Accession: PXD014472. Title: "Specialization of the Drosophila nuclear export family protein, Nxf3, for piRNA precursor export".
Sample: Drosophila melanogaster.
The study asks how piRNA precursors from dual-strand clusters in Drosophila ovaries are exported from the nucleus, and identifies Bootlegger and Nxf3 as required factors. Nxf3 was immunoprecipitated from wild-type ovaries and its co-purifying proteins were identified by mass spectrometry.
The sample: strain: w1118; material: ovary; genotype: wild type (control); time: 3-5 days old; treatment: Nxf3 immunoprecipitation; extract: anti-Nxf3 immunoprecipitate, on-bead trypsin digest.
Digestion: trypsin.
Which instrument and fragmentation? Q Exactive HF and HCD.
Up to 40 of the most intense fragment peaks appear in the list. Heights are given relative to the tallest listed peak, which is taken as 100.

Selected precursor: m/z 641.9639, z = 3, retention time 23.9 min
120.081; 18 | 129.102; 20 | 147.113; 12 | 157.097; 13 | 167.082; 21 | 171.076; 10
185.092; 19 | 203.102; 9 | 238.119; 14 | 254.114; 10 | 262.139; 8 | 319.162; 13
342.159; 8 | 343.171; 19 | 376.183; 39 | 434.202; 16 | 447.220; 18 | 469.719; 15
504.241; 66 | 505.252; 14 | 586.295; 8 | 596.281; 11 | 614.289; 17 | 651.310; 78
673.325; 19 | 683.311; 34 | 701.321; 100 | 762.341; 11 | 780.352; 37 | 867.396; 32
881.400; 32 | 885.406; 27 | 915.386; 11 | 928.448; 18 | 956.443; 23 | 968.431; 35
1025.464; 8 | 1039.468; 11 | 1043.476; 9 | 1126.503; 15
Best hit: DARPSSSPSASTEFGAGGDK - 99%
Protein: Maternal protein exuperantia (exu, P28750)
Location: 432-451
Taxon: Drosophila melanogaster
Residues whose order the peaks leave open: D1-R3, P4-S6
Fragment assignments: Imm-F (120.081), y1-18 (129.102), y1 (147.113), internal-PS-28 (157.097), internal-PS-18 (167.082), internal-PS (185.092), y2 (262.139), y3 (319.162), b7-18(2+) (342.159), b3 (343.171), y4 (376.183), b9-18(2+) (434.202), y5 (447.220), b10-18(2+) (469.719), y6 (504.241), a6 (586.295), b6-18 (596.281), b6 (614.289), y7 (651.310), a7 (673.325), b7-18 (683.311), b7 (701.321), y8-18 (762.341), y8 (780.352), b9-18 (867.396), y9 (881.400), b9 (885.406), a10 (928.448), b10 (956.443), y10 (968.431), b11-18 (1025.464), y11 (1039.468), b11 (1043.476), y12 (1126.503)